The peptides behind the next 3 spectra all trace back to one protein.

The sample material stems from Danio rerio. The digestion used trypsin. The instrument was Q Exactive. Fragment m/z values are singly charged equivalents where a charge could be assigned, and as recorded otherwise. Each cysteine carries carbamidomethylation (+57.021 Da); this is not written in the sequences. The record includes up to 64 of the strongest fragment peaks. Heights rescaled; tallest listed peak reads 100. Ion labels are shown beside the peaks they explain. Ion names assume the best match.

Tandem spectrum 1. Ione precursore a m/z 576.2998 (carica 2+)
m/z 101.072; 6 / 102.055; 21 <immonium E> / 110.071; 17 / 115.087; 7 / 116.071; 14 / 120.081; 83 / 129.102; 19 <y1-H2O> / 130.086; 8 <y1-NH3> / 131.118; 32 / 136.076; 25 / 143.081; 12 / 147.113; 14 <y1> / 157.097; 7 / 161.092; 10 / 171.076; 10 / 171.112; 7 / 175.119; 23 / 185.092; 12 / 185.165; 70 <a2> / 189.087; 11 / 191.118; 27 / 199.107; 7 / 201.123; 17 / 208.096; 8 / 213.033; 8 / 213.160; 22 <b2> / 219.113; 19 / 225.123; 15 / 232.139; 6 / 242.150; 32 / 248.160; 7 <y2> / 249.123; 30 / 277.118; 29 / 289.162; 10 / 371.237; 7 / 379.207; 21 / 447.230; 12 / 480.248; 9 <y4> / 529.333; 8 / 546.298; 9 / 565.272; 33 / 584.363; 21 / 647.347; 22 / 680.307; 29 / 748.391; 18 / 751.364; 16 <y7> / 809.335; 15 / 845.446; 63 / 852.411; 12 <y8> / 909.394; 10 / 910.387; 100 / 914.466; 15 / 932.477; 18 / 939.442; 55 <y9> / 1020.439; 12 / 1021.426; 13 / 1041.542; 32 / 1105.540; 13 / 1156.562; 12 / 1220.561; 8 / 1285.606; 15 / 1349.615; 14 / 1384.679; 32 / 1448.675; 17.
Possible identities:
#1 VLSTAAETMTK - 0.95

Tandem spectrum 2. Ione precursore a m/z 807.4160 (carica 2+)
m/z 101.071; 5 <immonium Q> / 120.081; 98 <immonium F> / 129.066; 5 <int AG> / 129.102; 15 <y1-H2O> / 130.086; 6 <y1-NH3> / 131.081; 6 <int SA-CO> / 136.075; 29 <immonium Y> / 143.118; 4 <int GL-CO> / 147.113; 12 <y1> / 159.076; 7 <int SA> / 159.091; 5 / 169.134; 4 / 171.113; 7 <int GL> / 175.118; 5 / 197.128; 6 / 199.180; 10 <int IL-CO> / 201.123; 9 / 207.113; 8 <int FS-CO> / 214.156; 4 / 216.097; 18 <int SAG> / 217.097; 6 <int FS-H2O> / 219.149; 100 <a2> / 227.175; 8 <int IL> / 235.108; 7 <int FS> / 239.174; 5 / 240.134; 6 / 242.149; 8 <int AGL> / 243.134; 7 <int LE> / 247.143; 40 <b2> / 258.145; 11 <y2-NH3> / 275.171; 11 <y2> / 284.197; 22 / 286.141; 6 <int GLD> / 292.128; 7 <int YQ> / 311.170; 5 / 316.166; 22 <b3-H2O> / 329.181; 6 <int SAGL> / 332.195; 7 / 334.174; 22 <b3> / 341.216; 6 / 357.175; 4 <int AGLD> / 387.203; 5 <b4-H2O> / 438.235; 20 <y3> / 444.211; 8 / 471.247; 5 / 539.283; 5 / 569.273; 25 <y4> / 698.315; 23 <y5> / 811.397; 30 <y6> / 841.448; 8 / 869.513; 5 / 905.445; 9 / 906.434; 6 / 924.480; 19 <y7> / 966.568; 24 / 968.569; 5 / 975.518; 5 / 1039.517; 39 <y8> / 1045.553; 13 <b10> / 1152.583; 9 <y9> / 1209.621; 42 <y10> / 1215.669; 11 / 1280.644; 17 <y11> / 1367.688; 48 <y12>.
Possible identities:
#1 VFSAGLDILEMYQK - 0.99

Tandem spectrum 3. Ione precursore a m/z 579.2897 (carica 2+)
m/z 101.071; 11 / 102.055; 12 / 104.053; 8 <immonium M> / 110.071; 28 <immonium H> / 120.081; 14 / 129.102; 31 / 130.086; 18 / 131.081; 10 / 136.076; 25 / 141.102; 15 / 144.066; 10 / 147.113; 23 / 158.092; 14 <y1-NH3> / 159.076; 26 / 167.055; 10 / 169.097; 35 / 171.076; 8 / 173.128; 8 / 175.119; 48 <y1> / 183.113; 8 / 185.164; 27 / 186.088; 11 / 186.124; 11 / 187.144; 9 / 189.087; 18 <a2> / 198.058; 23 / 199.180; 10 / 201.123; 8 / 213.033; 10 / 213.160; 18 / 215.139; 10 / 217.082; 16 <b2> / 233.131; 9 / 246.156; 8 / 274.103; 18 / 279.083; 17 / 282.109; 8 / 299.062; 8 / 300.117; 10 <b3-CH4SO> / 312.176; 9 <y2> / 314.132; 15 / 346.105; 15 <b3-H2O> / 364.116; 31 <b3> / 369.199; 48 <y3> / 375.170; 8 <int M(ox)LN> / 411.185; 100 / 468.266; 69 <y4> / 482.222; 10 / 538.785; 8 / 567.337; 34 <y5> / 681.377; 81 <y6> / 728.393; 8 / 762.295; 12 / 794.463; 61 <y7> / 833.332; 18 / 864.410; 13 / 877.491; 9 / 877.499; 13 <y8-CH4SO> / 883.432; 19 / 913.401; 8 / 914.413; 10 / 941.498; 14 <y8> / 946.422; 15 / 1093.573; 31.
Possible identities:
#1 DTM(ox)LNVVGHR - 0.99

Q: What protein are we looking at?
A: Enoyl-CoA delta isomerase 1, mitochondrial (eci1, A0A8M1P1C1).

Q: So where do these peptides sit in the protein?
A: VFSAGLDILEMYQK (102-115), DTMLNVVGHR (190-199), VLSTAAETMTK (231-241).

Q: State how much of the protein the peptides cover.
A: The sequence coverage is 35 of 301 residues, equal to 12%.